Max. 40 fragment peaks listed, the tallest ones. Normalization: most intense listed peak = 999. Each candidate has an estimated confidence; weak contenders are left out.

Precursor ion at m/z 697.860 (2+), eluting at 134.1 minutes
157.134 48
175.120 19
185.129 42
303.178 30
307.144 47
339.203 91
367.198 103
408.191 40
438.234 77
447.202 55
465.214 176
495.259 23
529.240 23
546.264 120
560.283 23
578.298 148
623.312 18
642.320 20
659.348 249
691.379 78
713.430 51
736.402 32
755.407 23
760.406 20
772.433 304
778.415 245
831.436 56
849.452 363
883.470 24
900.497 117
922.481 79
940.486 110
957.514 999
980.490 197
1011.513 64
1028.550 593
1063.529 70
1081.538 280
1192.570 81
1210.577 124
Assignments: 307.144 y2, 408.191 y3, 465.214 y4, 578.298 y5, 691.379 y6, 778.415 y7, 849.452 y8, 980.490 y9, 1081.538 y10, 1210.577 y11, 185.129 b2, 546.264 b5, 447.202 y4-H2O, 560.283 y5-H2O, 760.406 y7-H2O, 831.436 y8-H2O, 1063.529 y10-H2O, 1192.570 y11-H2O, 157.134 a2
Suggested sequence: ALETMASLIGTC(cam)K
How sure: good
Modifications: carbamidomethylation on C12; Elemental formula: C58H103N15O20S2; Calculated mass: 1393.6945 Da; Share of listed intensity explained: 42%; Protein: HEAT repeat-containing protein (BN1205_026320, B6KJ39); Location: 829-841; Observed mass: 1393.705 Da; Residues whose order the peaks leave open: A1-L2, C12-K13

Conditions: The study covers Homo sapiens and Toxoplasma gondii RH. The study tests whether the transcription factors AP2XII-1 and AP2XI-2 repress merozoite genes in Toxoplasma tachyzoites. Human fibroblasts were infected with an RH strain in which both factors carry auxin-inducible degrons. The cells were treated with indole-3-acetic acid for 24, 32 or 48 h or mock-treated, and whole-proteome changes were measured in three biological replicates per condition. Sample details: strain: RH AP2XII-1 mAID / AP2XI-2 mAID; material: infected human foreskin fibroblast cells; genotype: AP2XII-1 and AP2XI-2 conditional double knockdown (auxin-inducible degron); treatment: indole-3-acetic acid (AP2 depletion); time: 48 h; medium: DMEM with 10% fetal bovine serum. Protease: trypsin. Note that the instrument was Q Exactive HF.